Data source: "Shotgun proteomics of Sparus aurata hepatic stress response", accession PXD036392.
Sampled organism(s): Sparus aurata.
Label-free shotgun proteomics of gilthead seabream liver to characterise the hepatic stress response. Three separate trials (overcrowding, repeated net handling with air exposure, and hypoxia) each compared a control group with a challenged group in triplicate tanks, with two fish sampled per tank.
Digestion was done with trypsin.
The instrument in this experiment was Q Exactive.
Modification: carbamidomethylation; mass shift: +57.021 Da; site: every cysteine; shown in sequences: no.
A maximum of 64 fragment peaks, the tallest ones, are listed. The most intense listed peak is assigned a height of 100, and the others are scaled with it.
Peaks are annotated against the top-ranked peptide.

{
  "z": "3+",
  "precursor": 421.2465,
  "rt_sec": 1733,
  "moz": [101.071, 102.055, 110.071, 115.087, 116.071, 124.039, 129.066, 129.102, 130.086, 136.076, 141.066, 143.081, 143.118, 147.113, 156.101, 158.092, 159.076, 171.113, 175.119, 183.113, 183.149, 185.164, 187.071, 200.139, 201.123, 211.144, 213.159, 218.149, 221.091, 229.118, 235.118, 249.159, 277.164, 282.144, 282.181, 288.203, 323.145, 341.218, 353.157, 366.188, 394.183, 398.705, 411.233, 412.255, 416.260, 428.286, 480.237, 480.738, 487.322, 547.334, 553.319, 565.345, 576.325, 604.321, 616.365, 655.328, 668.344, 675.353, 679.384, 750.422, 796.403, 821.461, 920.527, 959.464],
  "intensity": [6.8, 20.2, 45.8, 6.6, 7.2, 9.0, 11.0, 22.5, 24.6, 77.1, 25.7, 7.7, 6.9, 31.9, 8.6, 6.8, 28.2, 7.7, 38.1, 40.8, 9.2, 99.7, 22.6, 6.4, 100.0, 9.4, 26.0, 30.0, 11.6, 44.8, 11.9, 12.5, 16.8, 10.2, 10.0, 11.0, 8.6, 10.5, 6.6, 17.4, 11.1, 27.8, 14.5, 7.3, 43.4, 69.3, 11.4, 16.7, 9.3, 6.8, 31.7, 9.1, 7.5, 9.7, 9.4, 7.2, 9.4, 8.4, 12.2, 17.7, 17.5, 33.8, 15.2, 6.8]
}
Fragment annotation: 147.113 (y1 +K), 218.149 (y2 +A), 428.286 (y4 +PL), 565.345 (y5 +H), 679.384 (y6 +N), 750.422 (y7 +A), 821.461 (y8 +A), 411.233 (y8(2+)), 920.527 (y9 +V), 213.159 (b2 +IV), 129.102 (y1-H2O), 130.086 (y1-NH3), 200.139 (y2-H2O), 201.123 (y2-NH3), 185.164 (a2), 115.087 (internal AA-CO), 143.081 (internal AA), 143.118 (internal VA-CO), 171.113 (internal VA), 183.149 (internal PL-CO), 211.144 (internal PL), 229.118 (internal VE), 235.118 (internal HP), 282.181 (internal PLA), 323.145 (internal ANH), 394.183 (internal AANH), 102.055 (imm E), 110.071 (imm H)
First choice: IVEVAANHPLAK
How sure: secure
Modifications: none; Formula: C57H96N16O16; Cleavages seen: 9 of 11; Taxon: Sparus aurata; Precursor neutral mass: 1260.718 Da; Residues whose order the peaks leave open: I1-V2, P9-L10